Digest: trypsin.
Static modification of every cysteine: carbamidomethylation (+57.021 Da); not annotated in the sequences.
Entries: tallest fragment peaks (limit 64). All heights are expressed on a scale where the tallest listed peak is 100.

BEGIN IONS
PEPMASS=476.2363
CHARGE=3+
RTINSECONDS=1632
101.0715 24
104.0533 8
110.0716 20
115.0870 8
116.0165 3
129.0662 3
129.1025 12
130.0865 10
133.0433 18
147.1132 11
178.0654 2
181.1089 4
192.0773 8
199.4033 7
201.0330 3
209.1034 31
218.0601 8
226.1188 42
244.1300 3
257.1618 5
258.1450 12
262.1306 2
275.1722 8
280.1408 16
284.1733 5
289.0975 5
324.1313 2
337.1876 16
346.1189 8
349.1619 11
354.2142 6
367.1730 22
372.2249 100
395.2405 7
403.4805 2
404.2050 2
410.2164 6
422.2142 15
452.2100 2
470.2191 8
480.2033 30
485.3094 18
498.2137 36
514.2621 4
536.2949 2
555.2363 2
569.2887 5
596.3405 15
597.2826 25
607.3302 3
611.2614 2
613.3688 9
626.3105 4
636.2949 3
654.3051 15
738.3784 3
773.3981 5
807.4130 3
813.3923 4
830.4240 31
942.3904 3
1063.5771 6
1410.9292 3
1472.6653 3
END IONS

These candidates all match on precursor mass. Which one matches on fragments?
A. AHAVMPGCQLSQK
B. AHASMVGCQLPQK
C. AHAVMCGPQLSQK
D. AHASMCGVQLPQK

B

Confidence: 0.99
Ions assigned:
ion	m/z
y1	147.1132
y2	275.1722
y3	372.2249
y4	485.3094
y5	613.3688
y6	773.3981
y7	830.4240
b2	209.1034
b3	280.1408
b4	367.1730
b5	498.2137
b6	597.2826
b7	654.3051
b9	942.3904
y1-H2O	129.1025
y1-NH3	130.0865
y2-H2O	257.1618
y2-NH3	258.1450
y3-H2O	354.2142
y5-NH3	596.3405
y7-NH3	813.3923
b3-H2O	262.1306
b4-H2O	349.1619
b5-H2O	480.2033
b7-H2O	636.2949
a2	181.1089
a5	470.2191
a6	569.2887
a7	626.3105
int. GC	218.0601
int. PQ	226.1188
int. CQ	289.0975
int. GCQ	346.1189
immonium Q	101.0715
immonium M	104.0533
immonium H	110.0716
immonium C(cam)	133.0433